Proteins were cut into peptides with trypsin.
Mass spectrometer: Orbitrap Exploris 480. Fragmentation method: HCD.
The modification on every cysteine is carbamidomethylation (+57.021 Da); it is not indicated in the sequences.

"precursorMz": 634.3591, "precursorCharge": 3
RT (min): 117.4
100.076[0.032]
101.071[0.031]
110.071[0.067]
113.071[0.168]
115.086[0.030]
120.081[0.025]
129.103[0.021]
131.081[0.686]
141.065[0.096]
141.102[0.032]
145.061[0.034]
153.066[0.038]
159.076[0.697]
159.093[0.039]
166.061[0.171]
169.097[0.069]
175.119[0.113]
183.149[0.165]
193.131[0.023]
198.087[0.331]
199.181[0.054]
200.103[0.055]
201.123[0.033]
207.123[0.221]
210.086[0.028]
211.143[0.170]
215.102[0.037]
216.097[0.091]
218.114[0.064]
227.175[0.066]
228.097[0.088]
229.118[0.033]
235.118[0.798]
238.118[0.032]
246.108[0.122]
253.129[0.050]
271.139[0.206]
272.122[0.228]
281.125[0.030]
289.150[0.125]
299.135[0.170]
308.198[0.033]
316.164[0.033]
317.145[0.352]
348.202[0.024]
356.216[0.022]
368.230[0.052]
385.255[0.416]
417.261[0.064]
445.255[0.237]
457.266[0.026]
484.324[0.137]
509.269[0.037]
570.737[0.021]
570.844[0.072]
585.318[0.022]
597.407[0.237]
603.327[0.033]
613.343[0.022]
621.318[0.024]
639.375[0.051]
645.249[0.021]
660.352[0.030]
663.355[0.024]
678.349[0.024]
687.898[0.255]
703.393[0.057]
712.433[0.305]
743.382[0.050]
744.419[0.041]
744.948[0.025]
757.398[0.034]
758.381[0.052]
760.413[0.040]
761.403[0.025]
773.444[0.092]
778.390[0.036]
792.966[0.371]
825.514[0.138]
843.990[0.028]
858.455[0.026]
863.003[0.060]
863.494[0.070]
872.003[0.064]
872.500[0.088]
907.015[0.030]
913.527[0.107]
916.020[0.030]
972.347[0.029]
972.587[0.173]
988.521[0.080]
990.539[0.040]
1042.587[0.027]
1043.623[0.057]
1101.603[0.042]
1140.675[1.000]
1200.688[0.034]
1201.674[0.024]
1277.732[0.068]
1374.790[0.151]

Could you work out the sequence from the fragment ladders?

The precursor is at m/z 634.3591, its charge is 3+, and its neutral mass is 1900.055 Da.

Take water plus a proton (19.018) as the start and read the y series from the C-terminus:
y1 175.119: +156.101 = R
y3 385.255: +210.136 = possibly L/I + P (order not shown)
y4 484.324: +99.069 = V
y5 597.407: +113.083 = L/I
y6 712.433: +115.026 = D
y7 825.514: +113.081 = L/I
y8 972.587: +147.073 = F
y9 1043.623: +71.036 = A
y10 1140.675: +97.052 = P
y11 1277.732: +137.057 = H
y12 1374.790: +97.058 = P
MH+ minus the last y ion: 526.27 = residues left unassigned

Reading from the N-terminal end, the b series starts at a proton (1.007):
b2 159.076: +158.069 = possibly A + S, or G + T (order not shown)
b3 216.097: +57.021 = G
b4 317.145: +101.048 = T

Joining the ladders at b 317.145 and y 1374.790: 210.14 = possibly L/I + P (order not shown)

What the steps support is [gap 158.069]GT[gap 210.14]PHPAFLDLV[gap 210.136]R; they leave the rest open. L = Leu or Ile.

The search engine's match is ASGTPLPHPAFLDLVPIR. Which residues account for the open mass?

The gap of 158.069 is AS, calculated 158.069.
The gap of 210.14 is PL, calculated 210.137.
The gap of 210.136 is PI, calculated 210.137.
Total: 1900.057 Da calculated, 1900.055 Da from the precursor.

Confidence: 99%
Fragment ions: 110.071 H immonium | 120.081 F immonium | 131.081 a2 | 141.065 b2-H2O | 141.102 internal PA-CO | 145.061 internal SG | 159.076 b2 | 169.097 internal PA | 175.119 y1 | 183.149 internal PL-CO | 193.131 y3 2+ | 198.087 b3-H2O | 201.123 internal LD-CO | 207.123 internal PH-CO | 211.143 internal PL | 216.097 b3 | 228.097 internal SGT-H2O | 229.118 internal LD | 235.118 internal PH | 246.108 internal SGT | 289.150 a4 | 299.135 b4-H2O | 308.198 internal PLP | 316.164 internal PAF | 317.145 b4 | 348.202 internal LPH | 368.230 y3-NH3 | 385.255 y3 | 445.255 internal PLPH | 484.324 y4 | 509.269 b6-H2O | 570.844 y10 2+ | 597.407 y5 | 613.343 internal PLPHPA | 639.375 y11 2+ | 687.898 y12 2+ | 712.433 y6 | 743.382 b8-H2O | 792.966 y14 2+ | 825.514 y7 | 863.003 y16-H2O 2+ | 863.494 y16-NH3 2+ | 872.003 y16 2+ | 872.500 y16 2+ M+1 | 972.587 y8 | 1043.623 y9 | 1140.675 y10 | 1277.732 y11 | 1374.790 y12